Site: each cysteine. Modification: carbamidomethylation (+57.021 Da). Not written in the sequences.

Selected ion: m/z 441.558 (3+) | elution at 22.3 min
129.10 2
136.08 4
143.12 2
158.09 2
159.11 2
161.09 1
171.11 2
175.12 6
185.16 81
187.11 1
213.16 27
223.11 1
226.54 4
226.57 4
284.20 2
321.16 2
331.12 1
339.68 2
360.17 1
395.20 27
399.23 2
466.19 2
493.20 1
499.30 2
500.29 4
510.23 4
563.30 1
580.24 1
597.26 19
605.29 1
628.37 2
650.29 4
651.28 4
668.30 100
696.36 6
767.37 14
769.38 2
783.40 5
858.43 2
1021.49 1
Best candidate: ITSYDDKPRVE [good, 90%]
Modified residues: none
Theoretical neutral mass: 1321.6514 Da
Share of listed intensity explained: 3%
Source protein: 5'-nucleotidase/2',3'-cyclic phosphodiesterase-like hydrolase (Ferpe_0915, H9UBY3)
Position in protein: 496-506
Observed mass: 1321.652 Da
Cleavage: one end was not made by the enzyme
Order taken from the database: T2-S3, K7-E11
Peak labels: Imm-Y at 136.08 | y10^2 at 605.29 | y5 at 628.37 | y7 at 858.43 | y8 at 1021.49

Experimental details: The sample was prepared from Fervidobacterium pennivorans DSM 9078. Experimental condition: strain: DSM 9078; genome: CP003260. The protein sample was treated with trypsin for digestion. Data were collected on Orbitrap Exploris 480.